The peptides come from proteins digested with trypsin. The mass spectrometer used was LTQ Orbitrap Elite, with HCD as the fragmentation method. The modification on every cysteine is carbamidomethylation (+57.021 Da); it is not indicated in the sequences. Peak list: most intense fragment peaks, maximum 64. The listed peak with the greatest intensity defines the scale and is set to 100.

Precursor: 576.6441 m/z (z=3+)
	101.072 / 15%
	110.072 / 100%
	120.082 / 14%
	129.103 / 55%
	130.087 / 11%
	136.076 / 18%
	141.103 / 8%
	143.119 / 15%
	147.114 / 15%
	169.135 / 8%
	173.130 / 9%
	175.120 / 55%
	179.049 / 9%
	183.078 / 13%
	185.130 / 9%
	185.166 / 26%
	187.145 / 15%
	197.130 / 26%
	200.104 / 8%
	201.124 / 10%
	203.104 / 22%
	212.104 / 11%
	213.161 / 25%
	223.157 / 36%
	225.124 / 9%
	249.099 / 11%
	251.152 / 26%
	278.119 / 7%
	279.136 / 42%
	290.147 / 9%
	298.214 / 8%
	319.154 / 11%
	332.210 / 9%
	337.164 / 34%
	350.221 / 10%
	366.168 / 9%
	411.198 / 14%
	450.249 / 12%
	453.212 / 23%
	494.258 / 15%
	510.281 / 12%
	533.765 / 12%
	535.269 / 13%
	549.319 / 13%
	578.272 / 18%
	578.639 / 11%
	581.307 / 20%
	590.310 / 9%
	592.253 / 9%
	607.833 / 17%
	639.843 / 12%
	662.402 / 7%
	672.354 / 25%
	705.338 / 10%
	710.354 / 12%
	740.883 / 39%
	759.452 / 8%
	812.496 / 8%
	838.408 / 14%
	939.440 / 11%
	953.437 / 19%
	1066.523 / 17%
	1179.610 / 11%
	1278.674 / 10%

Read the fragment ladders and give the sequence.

With a charge of 3+, the precursor at m/z 576.6441 amounts to 1726.910 Da as a neutral molecule.

y series, read from the C-terminus, starting from water plus a proton (19.018):
y1 175.120: +156.102 = R
y2 290.147: +115.027 = D
y3 453.212: +163.065 = Y
y4 581.307: +128.095 = K
y5 710.354: +129.047 = E
y6 838.408: +128.054 = Q
y7 953.437: +115.029 = D
y8 1066.523: +113.086 = L/I
y9 1179.610: +113.087 = L/I
y10 1278.674: +99.064 = V
From the last y ion up to MH+: 449.24 = a stretch that the mass alone does not identify

Reading from the N-terminal end, the b series starts at a proton (1.007):
b2 200.104: +199.097 = a gap that fits A + Q (order open)
b3 337.164: +137.060 = H
b4 450.249: +113.085 = L/I
b5 549.319: +99.070 = V
b6 662.402: +113.083 = L/I

So far the sequence reads <gap 199.097>HLVLLDQEKYDR, with masses in place of the unread parts. L is written for L/I.

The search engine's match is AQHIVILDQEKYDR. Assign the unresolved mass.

AQ accounts for the 199.097 gap (calc. 199.096).
Total: 1726.900 Da calculated, 1726.910 Da from the precursor.

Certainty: 0.99
Labelled peaks:
  101.072 Q immonium
  110.072 H immonium
  136.076 Y immonium
  175.120 y1
  183.078 b2-17
  185.166 internal IV-28
  200.104 b2
  213.161 internal IV
  223.157 internal HI-28
  251.152 internal HI
  290.147 y2
  319.154 b3-18
  337.164 b3
  350.221 internal HIV
  411.198 y6-17^2+
  450.249 b4
  453.212 y3
  510.281 y12^3+
  533.765 y8^2+
  549.319 b5
  581.307 y4
  590.310 y9^2+
  639.843 y10^2+
  662.402 b6
  710.354 y5
  838.408 y6
  953.437 y7
  1066.523 y8
  1179.610 y9
  1278.674 y10